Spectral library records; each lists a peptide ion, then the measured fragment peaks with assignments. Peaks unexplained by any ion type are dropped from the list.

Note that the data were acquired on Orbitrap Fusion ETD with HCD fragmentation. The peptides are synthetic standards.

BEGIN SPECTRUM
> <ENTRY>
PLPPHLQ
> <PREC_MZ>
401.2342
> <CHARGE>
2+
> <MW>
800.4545
No. | m/e | norm. int. | Annotation
----- | ----- | ----- | -----
1 | 110.071 | 12 | H immonium
2 | 130.050 | 2 | y1-NH3
3 | 147.076 | 7 | y1
4 | 183.149 | 94 | a2
5 | 211.144 | 20 | b2
6 | 223.154 | 5 | internal-HL-CO
7 | 235.118 | 10 | internal-PH
8 | 251.149 | 18 | internal-HL
9 | 260.160 | 6 | y2
10 | 271.657 | 5 | b5^2
11 | 287.652 | 2 | y5-NH3^2
12 | 296.165 | 14 | y5^2
13 | 332.170 | 8 | internal-PPH
14 | 348.202 | 3 | internal-PHL
15 | 397.219 | 22 | y3
16 | 445.254 | 17 | internal-LPPH
17 | 494.271 | 20 | y4
18 | 542.306 | 2 | b5
19 | 574.298 | 5 | y5-NH3
20 | 591.323 | 100 | y5
21 | 704.408 | 4 | y6
END SPECTRUM
Assignment confidence: near certain, 98%

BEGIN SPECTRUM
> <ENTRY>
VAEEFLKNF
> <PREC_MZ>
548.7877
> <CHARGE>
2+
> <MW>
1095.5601
No. | m/e | norm. int. | Annotation
----- | ----- | ----- | -----
1 | 120.081 | 56 | F immonium
2 | 143.118 | 81 | a2
3 | 166.086 | 24 | y1
4 | 171.113 | 100 | b2
5 | 201.087 | 18 | internal-AE
6 | 241.082 | 8 | internal-EE-H2O
7 | 242.186 | 21 | internal-LK
8 | 259.091 | 14 | internal-EE
9 | 263.102 | 12 | y2-NH3
10 | 277.117 | 8 | internal-EF
11 | 280.129 | 22 | y2
12 | 300.155 | 21 | b3
13 | 330.129 | 12 | internal-AEE
14 | 388.150 | 13 | internal-EEF-H2O
15 | 406.160 | 21 | internal-EEF
16 | 408.223 | 65 | y3
17 | 429.197 | 10 | b4
18 | 477.195 | 12 | internal-AEEF
19 | 503.297 | 8 | y4-H2O
20 | 519.245 | 11 | internal-EEFL
21 | 521.308 | 30 | y4
22 | 576.266 | 10 | b5
23 | 668.376 | 37 | y5
24 | 689.350 | 8 | b6
25 | 779.408 | 9 | y6-H2O
26 | 797.418 | 30 | y6
27 | 908.450 | 13 | y7-H2O
28 | 909.437 | 12 | y7-NH3
29 | 926.461 | 47 | y7
30 | 931.487 | 12 | b8
31 | 997.498 | 45 | y8
END SPECTRUM
Assignment confidence: near certain, 99%

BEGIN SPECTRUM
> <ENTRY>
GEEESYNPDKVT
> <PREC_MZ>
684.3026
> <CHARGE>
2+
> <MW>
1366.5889
No. | m/e | norm. int. | Annotation
----- | ----- | ----- | -----
1 | 102.055 | 11 | y1-H2O
2 | 120.065 | 41 | y1
3 | 159.076 | 43 | a2
4 | 187.071 | 81 | b2
5 | 219.133 | 21 | y2
6 | 241.080 | 14 | internal-EE-H2O
7 | 259.092 | 20 | internal-EE
8 | 316.112 | 18 | b3
9 | 341.181 | 100 | internal-PDK
10 | 347.228 | 20 | y3
11 | 440.247 | 27 | internal-PDKV
12 | 445.153 | 15 | b4
13 | 455.224 | 20 | internal-NPDK
14 | 559.306 | 70 | y5
15 | 675.296 | 14 | precursor-H2O^2
16 | 836.410 | 19 | y7
17 | 923.438 | 24 | y8
END SPECTRUM
Assignment confidence: near certain, 99%